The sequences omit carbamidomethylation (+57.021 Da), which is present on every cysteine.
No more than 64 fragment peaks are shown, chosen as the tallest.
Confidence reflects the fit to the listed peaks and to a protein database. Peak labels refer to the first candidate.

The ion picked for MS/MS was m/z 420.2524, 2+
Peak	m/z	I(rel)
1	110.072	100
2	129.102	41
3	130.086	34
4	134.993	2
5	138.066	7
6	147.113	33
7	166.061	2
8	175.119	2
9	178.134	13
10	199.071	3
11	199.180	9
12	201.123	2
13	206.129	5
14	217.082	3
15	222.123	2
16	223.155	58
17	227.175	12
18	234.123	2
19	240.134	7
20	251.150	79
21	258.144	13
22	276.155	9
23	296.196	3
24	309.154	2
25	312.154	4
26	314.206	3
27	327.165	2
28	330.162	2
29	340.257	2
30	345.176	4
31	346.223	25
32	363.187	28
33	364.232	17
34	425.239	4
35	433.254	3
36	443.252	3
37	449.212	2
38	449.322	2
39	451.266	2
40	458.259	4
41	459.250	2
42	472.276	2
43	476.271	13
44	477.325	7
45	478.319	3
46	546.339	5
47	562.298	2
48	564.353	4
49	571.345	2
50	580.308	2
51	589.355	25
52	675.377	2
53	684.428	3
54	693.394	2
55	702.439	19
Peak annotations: Imm-H (110.072), y1-H2O (129.102), y1-NH3 (130.086), y1 (147.113), internal SE-H2O (199.071), internal LI-CO (199.180), internal LS (201.123), internal SE (217.082), a2 (223.155), internal LI (227.175), b2 (251.150), y2-H2O (258.144), y2 (276.155), internal ILS-H2O (296.196), internal ILS (314.206), internal LIL (340.257), y3-H2O (345.176), b3-H2O (346.223), y3 (363.187), b3 (364.232), internal ILSE (443.252), y4-H2O (458.259), y4 (476.271), b5-H2O (546.339), b5 (564.353), y5-H2O (571.345), y5 (589.355), b6-H2O (675.377), y6-H2O (684.428), b6 (693.394), y6 (702.439)
Peptide call: HLILSEK
Confidence: confident
Competing matches: nothing close
Mods: none; Theoretical neutral mass: 838.4913 Da; Mass error: -1.2 ppm; From protein: F-box only protein 25 (FBXO25, Q8TCJ0); Taxon: Homo sapiens; Precursor neutral mass: 838.490 Da; Residues the ladder does not order: none

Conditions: Species sampled: Homo sapiens. Peptides were generated by digestion with trypsin. Peptides were fragmented with HCD.